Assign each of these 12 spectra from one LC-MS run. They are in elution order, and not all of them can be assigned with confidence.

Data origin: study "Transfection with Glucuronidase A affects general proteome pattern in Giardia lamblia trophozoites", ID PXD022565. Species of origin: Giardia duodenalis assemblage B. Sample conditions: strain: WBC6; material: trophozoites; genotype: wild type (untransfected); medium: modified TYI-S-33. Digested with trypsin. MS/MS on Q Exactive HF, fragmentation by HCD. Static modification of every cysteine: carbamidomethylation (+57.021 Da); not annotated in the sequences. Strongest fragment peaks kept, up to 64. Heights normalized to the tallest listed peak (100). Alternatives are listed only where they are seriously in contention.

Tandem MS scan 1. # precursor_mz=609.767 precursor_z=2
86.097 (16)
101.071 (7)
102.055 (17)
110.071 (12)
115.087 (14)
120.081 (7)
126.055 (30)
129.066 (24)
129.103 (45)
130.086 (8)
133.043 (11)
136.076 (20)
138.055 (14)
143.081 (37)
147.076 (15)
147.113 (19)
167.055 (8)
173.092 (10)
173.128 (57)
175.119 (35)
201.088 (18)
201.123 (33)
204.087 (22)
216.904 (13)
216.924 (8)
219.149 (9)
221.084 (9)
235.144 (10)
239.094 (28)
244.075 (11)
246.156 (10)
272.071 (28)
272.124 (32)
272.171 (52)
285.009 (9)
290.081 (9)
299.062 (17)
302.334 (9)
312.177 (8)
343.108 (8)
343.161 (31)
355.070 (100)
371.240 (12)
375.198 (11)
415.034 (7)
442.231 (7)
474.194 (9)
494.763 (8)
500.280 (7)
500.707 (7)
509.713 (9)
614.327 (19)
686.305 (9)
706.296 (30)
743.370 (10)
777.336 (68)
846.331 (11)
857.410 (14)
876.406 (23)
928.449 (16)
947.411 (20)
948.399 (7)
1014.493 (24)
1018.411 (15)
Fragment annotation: 102.06 a1, 133.04 C(cam) immonium, 175.12 y1, 272.07 b2-H2O, 272.17 y2, 290.08 b2, 343.11 b3-H2O, 371.24 y3, 500.28 y4, 614.33 y5, 743.37 y6, 857.41 y7, 928.45 y8
Call: ECANENEVPR picked at isotope +1 (90%)
Explained intensity: 20%
Probably co-isolated: AAEAVASEDEAR, charge 2, m/z 609.78; its peaks: 143.08 b2, 246.16 y2, 272.12 b3, 343.16 b4, 375.20 y3, 442.23 b5, 706.30 y6, 777.34 y7, 876.41 y8

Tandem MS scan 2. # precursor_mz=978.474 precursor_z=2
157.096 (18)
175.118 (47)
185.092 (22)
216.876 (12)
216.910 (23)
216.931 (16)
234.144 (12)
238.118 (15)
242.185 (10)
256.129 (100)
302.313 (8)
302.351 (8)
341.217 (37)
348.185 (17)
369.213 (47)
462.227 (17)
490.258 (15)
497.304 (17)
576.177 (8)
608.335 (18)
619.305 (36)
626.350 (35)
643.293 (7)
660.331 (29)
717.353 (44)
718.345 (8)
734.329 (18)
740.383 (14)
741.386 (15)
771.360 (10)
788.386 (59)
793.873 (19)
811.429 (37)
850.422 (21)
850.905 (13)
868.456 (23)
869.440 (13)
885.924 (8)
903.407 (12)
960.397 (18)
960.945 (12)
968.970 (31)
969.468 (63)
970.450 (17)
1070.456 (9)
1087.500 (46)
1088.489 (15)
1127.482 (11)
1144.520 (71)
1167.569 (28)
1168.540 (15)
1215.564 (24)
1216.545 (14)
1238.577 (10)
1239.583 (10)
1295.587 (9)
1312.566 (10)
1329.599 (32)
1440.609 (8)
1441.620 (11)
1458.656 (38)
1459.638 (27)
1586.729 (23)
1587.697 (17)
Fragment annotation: none
Call: no peptide assigned

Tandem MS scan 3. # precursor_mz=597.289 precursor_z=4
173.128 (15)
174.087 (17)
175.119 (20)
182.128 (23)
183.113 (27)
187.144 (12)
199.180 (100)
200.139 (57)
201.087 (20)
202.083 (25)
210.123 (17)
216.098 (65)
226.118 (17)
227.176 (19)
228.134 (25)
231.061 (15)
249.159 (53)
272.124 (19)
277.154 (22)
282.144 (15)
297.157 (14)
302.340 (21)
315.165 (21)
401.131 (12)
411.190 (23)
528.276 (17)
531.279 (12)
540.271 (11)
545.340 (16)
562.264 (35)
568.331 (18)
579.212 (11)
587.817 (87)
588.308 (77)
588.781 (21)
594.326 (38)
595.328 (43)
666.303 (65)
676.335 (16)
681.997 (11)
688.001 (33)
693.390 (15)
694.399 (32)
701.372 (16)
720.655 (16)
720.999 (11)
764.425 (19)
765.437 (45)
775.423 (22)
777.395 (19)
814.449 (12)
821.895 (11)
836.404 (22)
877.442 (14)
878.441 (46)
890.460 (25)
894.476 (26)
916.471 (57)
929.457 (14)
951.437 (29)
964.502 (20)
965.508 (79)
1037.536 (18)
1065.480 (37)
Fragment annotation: none
Call: unknown

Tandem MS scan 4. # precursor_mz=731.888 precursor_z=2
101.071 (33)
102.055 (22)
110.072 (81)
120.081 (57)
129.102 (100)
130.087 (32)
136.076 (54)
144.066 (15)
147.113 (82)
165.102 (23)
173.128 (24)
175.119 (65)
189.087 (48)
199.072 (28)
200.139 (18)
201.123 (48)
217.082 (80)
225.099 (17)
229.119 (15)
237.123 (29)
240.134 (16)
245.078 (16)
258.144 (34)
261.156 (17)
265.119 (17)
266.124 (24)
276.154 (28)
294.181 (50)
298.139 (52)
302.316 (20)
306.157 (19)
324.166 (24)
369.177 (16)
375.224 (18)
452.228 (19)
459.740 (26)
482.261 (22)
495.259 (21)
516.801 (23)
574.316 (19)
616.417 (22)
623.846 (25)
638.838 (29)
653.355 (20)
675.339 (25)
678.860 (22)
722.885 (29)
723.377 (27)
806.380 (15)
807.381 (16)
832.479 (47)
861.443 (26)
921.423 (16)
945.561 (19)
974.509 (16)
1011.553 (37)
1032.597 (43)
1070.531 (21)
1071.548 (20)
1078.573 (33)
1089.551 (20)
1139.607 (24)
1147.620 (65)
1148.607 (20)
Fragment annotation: 102.06 E immonium, 129.10 y1-H2O, 130.09 y1-NH3, 147.11 y1, 189.09 a2, 199.07 b2-H2O, 217.08 b2, 258.14 y2-H2O, 276.15 y2, 298.14 b3-H2O, 375.22 y3, 516.80 y9^2, 574.32 y10^2, 623.85 y11^2, 722.89 precursor-H2O^2, 723.38 precursor-NH3^2, 832.48 y7, 945.56 y8, 1032.60 y9, 1070.53 b10-H2O, 1147.62 y10
Call: DTVDSLTDKLVEK (98%)
Explained intensity: 42%

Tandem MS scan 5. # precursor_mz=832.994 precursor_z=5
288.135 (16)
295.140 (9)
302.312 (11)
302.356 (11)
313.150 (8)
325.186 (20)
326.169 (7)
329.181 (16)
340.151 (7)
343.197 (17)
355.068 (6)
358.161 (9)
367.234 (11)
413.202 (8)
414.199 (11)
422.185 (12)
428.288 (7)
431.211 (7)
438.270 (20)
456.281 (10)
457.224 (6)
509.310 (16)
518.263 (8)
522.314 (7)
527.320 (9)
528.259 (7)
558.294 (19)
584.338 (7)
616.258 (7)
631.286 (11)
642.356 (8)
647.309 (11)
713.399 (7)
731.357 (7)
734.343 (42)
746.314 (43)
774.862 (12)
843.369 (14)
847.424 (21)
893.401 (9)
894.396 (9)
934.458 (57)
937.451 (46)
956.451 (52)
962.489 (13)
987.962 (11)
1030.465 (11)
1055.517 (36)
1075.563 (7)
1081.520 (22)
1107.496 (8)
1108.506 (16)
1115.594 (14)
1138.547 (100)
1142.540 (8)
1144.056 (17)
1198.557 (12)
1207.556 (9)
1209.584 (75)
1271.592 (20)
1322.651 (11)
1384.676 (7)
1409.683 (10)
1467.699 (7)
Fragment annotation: none
Call: unknown
A peptide near this m/z would explain some peaks: ALASLAGFSISEQQSR, charge 2, m/z 832.93; its peaks: 343.20 b4, 456.28 b5, 527.32 b6, 584.34 b7, 647.31 y5, 734.34 y6, 847.42 y7, 934.46 y8, 1081.52 y9, 1138.55 y10, 1209.58 y11

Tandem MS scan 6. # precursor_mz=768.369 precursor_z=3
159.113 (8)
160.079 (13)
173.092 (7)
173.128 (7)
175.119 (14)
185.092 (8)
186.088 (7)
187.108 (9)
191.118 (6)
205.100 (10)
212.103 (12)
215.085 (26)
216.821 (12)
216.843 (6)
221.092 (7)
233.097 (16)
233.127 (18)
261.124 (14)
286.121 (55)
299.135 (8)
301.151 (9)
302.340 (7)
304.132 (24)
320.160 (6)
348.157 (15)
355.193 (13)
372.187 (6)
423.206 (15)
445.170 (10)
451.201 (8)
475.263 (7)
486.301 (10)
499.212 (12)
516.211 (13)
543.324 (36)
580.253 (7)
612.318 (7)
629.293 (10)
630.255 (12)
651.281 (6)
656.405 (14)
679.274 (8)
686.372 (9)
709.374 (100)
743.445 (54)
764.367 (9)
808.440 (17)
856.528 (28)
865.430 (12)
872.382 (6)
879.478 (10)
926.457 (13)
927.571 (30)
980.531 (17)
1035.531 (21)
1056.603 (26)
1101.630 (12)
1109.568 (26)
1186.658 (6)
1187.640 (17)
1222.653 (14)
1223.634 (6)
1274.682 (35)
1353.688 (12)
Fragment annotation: 175.12 y1, 205.10 a2, 215.09 b2-H2O, 233.10 b2, 286.12 b3-H2O, 299.14 PNS internal, 301.15 ATQ internal, 304.13 b3, 320.16 TAF internal, 355.19 y6^2, 423.21 a4, 451.20 b4, 475.26 y4, 499.21 PNSAE internal, 612.32 y5, 630.26 PNSAEM internal, 709.37 y6, 808.44 y7, 879.48 y8, 926.46 y17^2, 980.53 y9, 1109.57 y10, 1222.65 y11, 1353.69 y12
Call: MTAFPNSAEMIETAVPHATQR picked at isotope +1 (90%)
Explained intensity: 45%
Probably co-isolated: YPSMEAISIGPTIR, charge 2, m/z 767.90; its peaks: 261.12 b2, 348.16 b3, 486.30 y4, 543.32 y5, 656.41 y6, 679.27 b6, 743.45 y7, 856.53 y8, 1056.60 y10, 1187.64 y11, 1274.68 y12

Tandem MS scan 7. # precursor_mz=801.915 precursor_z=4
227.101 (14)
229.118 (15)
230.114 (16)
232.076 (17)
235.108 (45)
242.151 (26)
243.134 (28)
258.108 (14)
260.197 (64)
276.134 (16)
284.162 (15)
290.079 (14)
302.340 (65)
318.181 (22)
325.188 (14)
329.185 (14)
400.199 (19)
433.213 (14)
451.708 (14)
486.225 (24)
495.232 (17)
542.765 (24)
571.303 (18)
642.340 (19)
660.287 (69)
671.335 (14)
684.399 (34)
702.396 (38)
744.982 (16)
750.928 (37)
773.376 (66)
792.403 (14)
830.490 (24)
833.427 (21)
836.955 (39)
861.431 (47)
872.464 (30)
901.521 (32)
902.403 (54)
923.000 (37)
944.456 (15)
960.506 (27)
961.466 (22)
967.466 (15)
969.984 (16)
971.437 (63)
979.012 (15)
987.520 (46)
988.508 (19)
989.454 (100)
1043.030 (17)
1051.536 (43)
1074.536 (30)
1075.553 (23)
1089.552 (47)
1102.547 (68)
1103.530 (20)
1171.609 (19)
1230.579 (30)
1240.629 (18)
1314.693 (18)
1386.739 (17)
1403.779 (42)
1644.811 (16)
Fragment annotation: none
Call: none found

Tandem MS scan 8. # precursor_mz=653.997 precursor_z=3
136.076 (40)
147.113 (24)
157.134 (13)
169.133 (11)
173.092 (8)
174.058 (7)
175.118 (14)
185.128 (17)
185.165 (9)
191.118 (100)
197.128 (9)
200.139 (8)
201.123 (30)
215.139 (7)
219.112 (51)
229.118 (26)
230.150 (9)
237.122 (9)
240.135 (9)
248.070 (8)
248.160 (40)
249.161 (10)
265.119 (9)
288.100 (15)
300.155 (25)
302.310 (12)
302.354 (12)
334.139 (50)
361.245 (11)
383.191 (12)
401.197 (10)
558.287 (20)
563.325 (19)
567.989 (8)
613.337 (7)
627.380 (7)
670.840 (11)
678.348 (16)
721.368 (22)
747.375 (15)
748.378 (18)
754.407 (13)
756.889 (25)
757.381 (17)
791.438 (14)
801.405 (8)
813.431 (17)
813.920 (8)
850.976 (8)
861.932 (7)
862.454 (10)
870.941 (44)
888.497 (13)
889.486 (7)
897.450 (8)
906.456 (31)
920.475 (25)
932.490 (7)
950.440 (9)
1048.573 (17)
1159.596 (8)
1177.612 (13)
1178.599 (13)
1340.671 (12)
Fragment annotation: 136.08 Y immonium, 147.11 y1, 157.13 LA-CO internal, 173.09 AT internal, 185.13 LA internal, 191.12 a2, 197.13 LT-H2O internal, 201.12 DL-CO internal, 215.14 LT internal, 219.11 b2, 229.12 DL internal, 230.15 y2-H2O, 237.12 TY-CO internal, 248.16 y2, 265.12 TY internal, 300.16 ADL internal, 334.14 b3, 361.25 y3, 563.33 y5, 670.84 y11^2, 678.35 y6, 721.37 y12^2, 748.38 y13-NH3^2, 756.89 y13^2, 791.44 y7, 813.43 y14^2, 861.93 y15-H2O^2, 870.94 y15^2, 897.45 y16-H2O^2, 906.46 y16^2, 920.48 y8, 1048.57 y9, 1159.60 y10-H2O, 1177.61 y10, 1340.67 y11
Call: FADLATYEKELDMALTK picked at isotope +1 (90%)
Explained intensity: 72%

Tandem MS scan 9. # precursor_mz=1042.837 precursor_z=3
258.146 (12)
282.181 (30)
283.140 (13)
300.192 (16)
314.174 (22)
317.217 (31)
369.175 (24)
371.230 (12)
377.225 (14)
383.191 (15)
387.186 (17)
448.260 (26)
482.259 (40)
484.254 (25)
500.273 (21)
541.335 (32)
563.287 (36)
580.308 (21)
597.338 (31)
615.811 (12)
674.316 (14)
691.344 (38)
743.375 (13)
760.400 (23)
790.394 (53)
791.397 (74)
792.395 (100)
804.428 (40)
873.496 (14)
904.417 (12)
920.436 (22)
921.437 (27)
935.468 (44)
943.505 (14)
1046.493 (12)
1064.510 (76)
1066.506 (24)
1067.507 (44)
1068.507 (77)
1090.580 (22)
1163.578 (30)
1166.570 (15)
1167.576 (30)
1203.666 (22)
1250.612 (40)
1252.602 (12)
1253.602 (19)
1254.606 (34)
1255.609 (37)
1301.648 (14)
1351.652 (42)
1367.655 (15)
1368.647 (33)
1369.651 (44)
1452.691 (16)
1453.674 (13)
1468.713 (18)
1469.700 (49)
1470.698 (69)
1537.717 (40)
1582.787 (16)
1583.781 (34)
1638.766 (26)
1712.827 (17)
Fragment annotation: 300.19 y3-NH3, 317.22 y3, 448.26 y4, 563.29 y5, 580.31 b6-NH3, 597.34 b6, 674.32 y6-NH3, 691.34 y6, 743.38 b7-NH3, 760.40 b7, 804.43 y7, 904.42 y16-NH3^2, 935.47 y8, 1046.49 y9-H2O, 1064.51 y9, 1163.58 y10, 1250.61 y11, 1301.65 b13, 1351.65 y12, 1469.70 b14-H2O, 1470.70 b14-NH3, 1537.72 y14, 1638.77 y15
Call: IAAQNVYLEGNGAWTGETSVEMLQDMGLK picked at isotope +1 (90%)
Explained intensity: 40%

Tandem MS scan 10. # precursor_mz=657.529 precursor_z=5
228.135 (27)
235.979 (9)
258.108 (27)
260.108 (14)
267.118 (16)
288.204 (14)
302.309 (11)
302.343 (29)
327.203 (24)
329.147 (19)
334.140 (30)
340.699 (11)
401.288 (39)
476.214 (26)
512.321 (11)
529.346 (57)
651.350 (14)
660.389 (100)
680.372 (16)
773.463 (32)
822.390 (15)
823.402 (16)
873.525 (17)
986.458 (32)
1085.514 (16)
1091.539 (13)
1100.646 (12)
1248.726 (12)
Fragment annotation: none
Call: none found

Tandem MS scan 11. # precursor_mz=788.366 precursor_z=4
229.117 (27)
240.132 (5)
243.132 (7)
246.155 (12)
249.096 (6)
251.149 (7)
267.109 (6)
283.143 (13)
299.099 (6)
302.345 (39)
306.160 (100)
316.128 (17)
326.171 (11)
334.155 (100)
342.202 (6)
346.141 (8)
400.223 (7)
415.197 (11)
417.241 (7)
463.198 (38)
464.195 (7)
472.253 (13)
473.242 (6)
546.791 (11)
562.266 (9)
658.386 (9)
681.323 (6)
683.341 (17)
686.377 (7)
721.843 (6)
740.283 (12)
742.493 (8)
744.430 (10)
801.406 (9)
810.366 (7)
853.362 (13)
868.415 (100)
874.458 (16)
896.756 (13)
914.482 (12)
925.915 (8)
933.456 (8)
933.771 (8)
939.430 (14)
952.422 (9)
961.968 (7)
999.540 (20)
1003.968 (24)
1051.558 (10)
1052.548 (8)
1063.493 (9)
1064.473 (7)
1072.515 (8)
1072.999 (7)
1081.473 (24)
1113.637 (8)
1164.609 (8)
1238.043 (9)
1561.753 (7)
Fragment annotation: none
Call: unknown

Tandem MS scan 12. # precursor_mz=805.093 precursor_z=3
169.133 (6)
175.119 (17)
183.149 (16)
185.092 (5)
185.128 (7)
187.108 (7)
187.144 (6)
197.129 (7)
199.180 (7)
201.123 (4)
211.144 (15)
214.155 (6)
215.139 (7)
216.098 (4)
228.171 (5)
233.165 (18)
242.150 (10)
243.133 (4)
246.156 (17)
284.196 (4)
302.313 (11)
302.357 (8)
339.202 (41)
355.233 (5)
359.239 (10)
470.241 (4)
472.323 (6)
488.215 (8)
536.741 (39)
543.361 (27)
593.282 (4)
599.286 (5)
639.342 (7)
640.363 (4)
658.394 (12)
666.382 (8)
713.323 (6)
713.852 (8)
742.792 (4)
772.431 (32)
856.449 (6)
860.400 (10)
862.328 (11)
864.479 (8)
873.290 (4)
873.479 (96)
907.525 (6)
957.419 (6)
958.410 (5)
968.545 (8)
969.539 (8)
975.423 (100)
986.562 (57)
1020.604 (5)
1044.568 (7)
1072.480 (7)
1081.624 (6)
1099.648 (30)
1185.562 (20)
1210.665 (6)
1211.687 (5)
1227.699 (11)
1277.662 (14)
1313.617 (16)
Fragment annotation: none
Call: none found